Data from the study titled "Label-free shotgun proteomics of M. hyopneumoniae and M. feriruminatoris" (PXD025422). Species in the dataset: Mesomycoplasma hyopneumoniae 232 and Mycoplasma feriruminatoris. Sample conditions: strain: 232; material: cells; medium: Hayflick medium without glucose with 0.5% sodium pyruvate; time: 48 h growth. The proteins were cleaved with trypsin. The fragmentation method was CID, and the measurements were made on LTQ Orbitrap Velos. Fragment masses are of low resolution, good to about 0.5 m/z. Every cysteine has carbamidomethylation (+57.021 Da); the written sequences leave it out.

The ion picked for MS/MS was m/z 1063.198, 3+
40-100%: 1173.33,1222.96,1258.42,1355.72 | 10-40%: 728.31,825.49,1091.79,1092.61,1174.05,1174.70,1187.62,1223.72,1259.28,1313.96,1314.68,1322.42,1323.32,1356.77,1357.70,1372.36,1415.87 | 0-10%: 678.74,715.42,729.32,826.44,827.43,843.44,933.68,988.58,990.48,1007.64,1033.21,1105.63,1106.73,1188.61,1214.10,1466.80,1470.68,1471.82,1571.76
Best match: GSITSVQAVYVPADDITDPAPATTFSHLDAK
Chance of being right: 90%
Mods: none; Matched intensity: 60%; Bonds covered: 9 of 30; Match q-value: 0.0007
Peak assignments: 1173.33 -> y22++; 1222.96 -> y23++; 1258.42 -> y24++ or y12; 1355.72 -> y13; 1356.77 -> y13 iso1; 1322.42 -> y25++; 1091.79 -> y21++; 728.31 -> y21+++; 1187.62 -> y11; 1174.70 -> a12; 825.49 -> b9-H2O; 988.58 -> b10-H2O; 1188.61 -> y11 iso1; 843.44 -> b9; 1033.21 -> y20-H2O++; 1105.63 -> b11; 1571.76 -> y15; 1106.73 -> b11 iso1; 1470.68 -> y14